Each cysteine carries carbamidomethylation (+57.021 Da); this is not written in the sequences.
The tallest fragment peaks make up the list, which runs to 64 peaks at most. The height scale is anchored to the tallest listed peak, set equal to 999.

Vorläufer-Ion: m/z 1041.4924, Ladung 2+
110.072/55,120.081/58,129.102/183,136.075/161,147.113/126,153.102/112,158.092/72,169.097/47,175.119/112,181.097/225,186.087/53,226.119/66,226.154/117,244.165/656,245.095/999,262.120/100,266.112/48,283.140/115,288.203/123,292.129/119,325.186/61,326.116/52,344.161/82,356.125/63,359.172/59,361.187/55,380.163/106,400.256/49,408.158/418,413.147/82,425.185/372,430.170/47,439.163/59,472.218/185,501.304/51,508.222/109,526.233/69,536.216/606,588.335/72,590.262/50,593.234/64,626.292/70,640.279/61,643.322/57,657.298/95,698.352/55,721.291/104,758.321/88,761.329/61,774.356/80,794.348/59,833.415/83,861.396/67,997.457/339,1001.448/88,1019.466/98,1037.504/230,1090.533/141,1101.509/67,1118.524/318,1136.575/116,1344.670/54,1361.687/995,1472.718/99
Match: NAPM[+15.9949]YQPGAVGFNMSTGVPK - 0.99
Mods: oxidation on M4; Molecular formula: C91H140N24O28S2; Calculated mass: 2080.9710 Da; Precursor mass error: -0.4 ppm; Intensity explained: 51%
Fragment assignments:
- F immonium, 120.081
- y1-H2O, 129.102
- Y immonium, 136.075
- y1, 147.113
- a2, 158.092
- b2, 186.087
- internal PGA, 226.119
- y2-H2O, 226.154
- y2, 244.165
- b3-NH3, 266.112
- b3, 283.140
- internal PGAV, 325.186
- y4, 400.256
- internal PM[+15.9949]Y, 408.158
- b4-NH3, 413.147
- b4, 430.170
- internal M[+15.9949]YQ, 439.163
- y5, 501.304
- internal PM[+15.9949]YQ, 536.216
- y6, 588.335
- b5, 593.234
- b6-CH4SO, 657.298
- b6, 721.291
- y8, 833.415
- y10, 1037.504
- y11, 1136.575
- y14-NH3, 1344.670
- y14, 1361.687
- y15-NH3, 1472.718

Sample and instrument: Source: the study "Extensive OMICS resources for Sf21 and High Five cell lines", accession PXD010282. Organisms in this study: Spodoptera frugiperda and Trichoplusia ni. Conditions of this sample: strain: Sf21; material: cells; extract: tryptic peptides, high pH reversed-phase prefractionated; method: MaxQuant Andromeda peak list, HCD FTMS. The protease used was trypsin. The software merged each recognised isotope cluster into one peak at charge 1.